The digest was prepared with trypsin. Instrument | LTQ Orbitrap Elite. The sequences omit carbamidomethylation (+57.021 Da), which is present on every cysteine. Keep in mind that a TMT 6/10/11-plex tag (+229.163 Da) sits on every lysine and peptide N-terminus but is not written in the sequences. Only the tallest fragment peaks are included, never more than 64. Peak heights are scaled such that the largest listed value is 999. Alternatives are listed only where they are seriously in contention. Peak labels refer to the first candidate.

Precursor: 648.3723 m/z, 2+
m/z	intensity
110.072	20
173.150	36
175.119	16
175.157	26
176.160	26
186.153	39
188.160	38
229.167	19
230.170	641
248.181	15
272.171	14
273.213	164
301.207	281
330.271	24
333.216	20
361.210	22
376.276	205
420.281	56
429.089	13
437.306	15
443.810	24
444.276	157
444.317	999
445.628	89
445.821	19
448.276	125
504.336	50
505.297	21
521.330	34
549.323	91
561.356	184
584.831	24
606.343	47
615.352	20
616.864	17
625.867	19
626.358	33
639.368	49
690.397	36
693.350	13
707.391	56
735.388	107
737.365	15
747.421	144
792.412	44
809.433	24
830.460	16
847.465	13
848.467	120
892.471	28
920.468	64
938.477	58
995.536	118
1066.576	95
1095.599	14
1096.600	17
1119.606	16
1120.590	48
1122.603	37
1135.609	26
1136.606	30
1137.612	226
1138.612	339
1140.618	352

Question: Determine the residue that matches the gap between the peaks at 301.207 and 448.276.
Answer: The difference is 147.069, which corresponds to phenylalanine (F), residue mass 147.068.

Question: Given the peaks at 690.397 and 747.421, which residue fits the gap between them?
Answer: Here the gap is 57.024, a match for glycine (G) with its residue mass of 57.021.

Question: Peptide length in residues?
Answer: Residues: 8.

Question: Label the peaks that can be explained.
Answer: y_1 +K = 376.276, y_2 +Q = 504.336, y_3 +G = 561.356, y_4 +E = 690.397, y_5 +G = 747.421, y_6 +T = 848.467, y_7 +F = 995.536, b_1 +A = 301.207, b_2 +F = 448.276, b_3 +T = 549.323, b_4 +G = 606.343, b_5 +E = 735.388, b_6 +G = 792.412, b_7 +Q = 920.468, y_6-H2O = 830.460, a_1 = 273.213, a_2 = 420.281, a_3 = 521.330, a_5 = 707.391, a_7 = 892.471, p-H2O^2+ = 639.368, cleaved tag = 230.170

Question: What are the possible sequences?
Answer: AFTGEGQK
Confidence: 0.99

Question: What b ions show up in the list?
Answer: b1, b2, b3, b4, b5, b6 and b7.

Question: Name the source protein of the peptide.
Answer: NSFL1 cofactor p47 (Nsfl1c, O35987), residues 252 to 259.

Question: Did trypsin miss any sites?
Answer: There are none.